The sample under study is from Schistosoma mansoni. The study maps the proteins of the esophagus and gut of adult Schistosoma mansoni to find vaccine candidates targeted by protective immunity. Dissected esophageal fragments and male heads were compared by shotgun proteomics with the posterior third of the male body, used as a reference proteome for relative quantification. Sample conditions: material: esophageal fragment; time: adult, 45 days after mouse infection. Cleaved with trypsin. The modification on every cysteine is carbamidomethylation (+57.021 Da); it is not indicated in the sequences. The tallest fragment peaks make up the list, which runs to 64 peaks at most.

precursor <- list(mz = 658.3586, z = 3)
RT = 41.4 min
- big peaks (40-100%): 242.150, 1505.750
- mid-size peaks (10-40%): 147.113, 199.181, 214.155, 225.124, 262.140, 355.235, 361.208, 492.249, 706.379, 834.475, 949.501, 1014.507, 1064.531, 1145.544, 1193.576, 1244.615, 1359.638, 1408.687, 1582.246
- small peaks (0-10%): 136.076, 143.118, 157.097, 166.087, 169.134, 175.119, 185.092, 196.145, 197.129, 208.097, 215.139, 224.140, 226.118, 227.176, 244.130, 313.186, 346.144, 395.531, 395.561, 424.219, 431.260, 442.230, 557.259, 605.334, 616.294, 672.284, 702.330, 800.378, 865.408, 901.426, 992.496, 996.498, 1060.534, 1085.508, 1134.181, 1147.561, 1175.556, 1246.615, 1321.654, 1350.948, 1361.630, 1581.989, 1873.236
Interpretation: IQIIPSKEDDKTIMVDK
Estimated probability: 0.99
Modified residues: none
Elemental formula: C86H149N21O29S
Theoretical neutral mass: 1972.0551 Da
Backbone bonds with an ion: 14 of 16
What each peak is: 147.113 [y1] | 157.097 [int. PS-CO] | 185.092 [int. PS] | 197.129 [int. TI-H2O] | 199.181 [int. II-CO] | 214.155 [a2] | 215.139 [int. TI] | 224.140 [b2-H2O] | 225.124 [b2-NH3] | 227.176 [int. II] | 242.150 [b2] | 244.130 [y2-H2O] | 262.140 [y2] | 313.186 [int. PSK] | 346.144 [int. MVD] | 355.235 [b3] | 361.208 [y3] | 442.230 [int. PSKE] | 492.249 [y4] | 557.259 [int. PSKED] | 605.334 [y5] | 672.284 [int. PSKEDD] | 706.379 [y6] | 834.475 [y7] | 949.501 [y8] | 1064.531 [y9] | 1175.556 [y10-H2O] | 1193.576 [y10] | 1408.687 [y12] | 1505.750 [y13]